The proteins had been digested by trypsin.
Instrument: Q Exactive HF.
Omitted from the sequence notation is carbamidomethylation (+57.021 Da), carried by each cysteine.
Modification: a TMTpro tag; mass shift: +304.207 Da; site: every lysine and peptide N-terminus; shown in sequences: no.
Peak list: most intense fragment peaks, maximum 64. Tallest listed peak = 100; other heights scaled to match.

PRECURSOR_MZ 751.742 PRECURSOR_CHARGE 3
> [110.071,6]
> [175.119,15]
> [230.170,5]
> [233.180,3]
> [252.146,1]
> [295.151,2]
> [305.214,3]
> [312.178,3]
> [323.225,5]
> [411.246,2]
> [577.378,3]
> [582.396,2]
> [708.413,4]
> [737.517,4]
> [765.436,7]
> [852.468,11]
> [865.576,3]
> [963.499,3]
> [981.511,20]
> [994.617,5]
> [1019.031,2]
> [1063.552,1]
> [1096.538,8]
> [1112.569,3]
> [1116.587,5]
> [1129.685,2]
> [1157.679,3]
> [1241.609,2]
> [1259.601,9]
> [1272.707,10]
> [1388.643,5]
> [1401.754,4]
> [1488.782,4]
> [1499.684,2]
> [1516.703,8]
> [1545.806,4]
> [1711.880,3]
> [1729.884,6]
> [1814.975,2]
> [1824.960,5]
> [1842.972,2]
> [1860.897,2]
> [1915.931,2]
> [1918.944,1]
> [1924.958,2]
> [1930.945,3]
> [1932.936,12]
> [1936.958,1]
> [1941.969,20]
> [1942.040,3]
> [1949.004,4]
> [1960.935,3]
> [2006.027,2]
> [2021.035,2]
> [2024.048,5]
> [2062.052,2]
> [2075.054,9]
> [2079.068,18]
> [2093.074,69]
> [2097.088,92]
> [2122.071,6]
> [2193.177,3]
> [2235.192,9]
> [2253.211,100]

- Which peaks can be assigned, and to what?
  m/z 175.119: y1+ +R
m/z 312.178: y2+ +H
m/z 411.246: y3+ +V
m/z 708.413: y6+ +PSI
m/z 765.436: y7+ +G
m/z 852.468: y8+ +S
m/z 981.511: y9+ +E
m/z 1096.538: y10+ +D
m/z 1259.601: y11+ +Y
m/z 1388.643: y12+ +E
m/z 1516.703: y13+ +Q
m/z 737.517: b1+ +K
m/z 865.576: b2+ +Q
m/z 994.617: b3+ +E
m/z 1157.679: b4+ +Y
m/z 1272.707: b5+ +D
m/z 1401.754: b6+ +E
m/z 1488.782: b7+ +S
m/z 1545.806: b8+ +G
m/z 1729.884: b10+ +PS
m/z 1842.972: b11+ +I
m/z 1942.040: b12+ +V
m/z 295.151: y2-NH3+
m/z 963.499: y9-H2O+
m/z 1499.684: y13-NH3+
m/z 1711.880: b10-H2O+
m/z 1824.960: b11-H2O+
m/z 1129.685: a4+
m/z 1814.975: a11+
m/z 2253.211: precursor+
m/z 110.071: imm. H
m/z 305.214: intact tag

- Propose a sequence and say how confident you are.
  - KQEYDESGPSIVHR	0.99

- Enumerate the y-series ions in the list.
  y1, y2, y3, y6, y7, y8, y9, y10, y11, y12 and y13.

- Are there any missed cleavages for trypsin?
  1: after K1.

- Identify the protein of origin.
  Actin, cytoplasmic 2 (Actg1, P63259), residues 359 to 372; it is shared, with other genes numbering 4.